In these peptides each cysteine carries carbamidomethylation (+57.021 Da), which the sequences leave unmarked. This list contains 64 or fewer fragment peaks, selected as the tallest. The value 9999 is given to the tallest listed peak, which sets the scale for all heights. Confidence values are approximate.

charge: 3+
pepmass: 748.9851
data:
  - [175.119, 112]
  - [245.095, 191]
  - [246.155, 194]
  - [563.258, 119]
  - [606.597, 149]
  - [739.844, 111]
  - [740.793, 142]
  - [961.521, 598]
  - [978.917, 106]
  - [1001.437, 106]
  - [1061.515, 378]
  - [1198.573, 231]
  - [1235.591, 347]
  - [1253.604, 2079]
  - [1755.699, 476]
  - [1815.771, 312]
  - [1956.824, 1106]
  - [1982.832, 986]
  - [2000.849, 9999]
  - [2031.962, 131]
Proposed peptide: [+42.0106]-SDNTLVSDYGMCEEEQVAR, probability 0.60; else other, probability 0.40
Peak labels:
175.119 y1
246.155 y2
1982.832 y17-H2O
2000.849 y17

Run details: Protein digestion was performed with trypsin. The mass spectrometer used for acquisition was Orbitrap Fusion Lumos. Where isotope peaks gave a fragment's charge, it was converted to its singly charged m/z.